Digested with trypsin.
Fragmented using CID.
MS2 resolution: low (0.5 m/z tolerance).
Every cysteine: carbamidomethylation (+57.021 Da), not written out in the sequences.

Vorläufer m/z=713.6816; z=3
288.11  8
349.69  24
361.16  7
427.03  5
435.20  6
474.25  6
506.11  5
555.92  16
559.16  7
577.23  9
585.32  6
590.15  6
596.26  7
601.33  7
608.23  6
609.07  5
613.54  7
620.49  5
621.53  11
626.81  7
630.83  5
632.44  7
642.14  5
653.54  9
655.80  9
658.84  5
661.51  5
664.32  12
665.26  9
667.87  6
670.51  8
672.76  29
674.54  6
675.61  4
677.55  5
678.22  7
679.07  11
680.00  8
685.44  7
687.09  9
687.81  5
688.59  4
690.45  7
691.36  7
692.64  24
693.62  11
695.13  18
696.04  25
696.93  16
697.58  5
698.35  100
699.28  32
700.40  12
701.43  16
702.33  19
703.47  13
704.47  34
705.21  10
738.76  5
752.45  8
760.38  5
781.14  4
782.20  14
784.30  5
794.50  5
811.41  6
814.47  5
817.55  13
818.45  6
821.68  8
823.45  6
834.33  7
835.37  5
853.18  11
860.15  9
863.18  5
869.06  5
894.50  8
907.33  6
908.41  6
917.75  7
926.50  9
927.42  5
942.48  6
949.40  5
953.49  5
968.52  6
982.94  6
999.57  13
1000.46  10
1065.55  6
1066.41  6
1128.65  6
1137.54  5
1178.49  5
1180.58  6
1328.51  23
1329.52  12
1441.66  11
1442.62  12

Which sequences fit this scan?
SEAFAASGLDYTDIPNAQIR
Est. probability: 99%

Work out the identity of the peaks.
y6^2 at 349.69; b4 at 435.20; b5 at 506.11; b6 at 577.23; y5 at 601.33; y11^2 at 653.54; b13-18^2 at 655.80; b7 at 664.32; y6 at 698.35; y6 isotope at 699.28; y14^2 at 782.20; y7 at 811.41; y15^2 at 817.55; b9 at 834.33; y16^2 at 853.18; y8 or y17^2 at 926.50; b10 at 949.40; b13 at 1328.51; b13 isotope at 1329.52; b14 at 1441.66; b14 isotope at 1442.62

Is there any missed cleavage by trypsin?
None were missed.

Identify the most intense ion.
The ion observed at m/z 698.35 is y6. It represents the last 6 residues (PNAQIR), charge 1+.